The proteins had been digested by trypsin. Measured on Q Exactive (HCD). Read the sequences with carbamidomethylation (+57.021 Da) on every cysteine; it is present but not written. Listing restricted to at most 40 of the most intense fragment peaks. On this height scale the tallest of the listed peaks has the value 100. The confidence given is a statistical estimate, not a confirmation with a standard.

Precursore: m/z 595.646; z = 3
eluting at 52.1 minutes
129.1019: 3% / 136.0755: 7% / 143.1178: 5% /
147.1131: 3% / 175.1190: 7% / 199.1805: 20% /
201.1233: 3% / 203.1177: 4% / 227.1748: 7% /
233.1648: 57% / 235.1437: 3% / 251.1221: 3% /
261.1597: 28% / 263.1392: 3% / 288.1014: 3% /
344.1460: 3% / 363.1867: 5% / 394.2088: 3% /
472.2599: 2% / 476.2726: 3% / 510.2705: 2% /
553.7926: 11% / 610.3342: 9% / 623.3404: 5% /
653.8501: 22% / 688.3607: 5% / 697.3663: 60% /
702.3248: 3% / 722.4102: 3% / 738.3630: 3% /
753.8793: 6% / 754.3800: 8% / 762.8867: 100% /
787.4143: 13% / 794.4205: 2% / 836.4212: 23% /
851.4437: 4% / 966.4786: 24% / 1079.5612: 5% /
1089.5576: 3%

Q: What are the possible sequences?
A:
1) LFMSSIYRPPMSLSR: 0.99

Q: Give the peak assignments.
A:
ion	m/z
Imm-Y	136.08
y1	175.12
int SI	201.12
a2	233.16
b2	261.16
y7^2	394.21
y8^2	472.26
y9^2	553.79
y10^2	610.33
y11^2	653.85
y12-H2O^2	688.36
y12^2	697.37
b13-NH3^2	753.88
y13-NH3^2	754.38
y13^2	762.89
y7	787.41
y14^2	836.42
y9-NH3	1089.56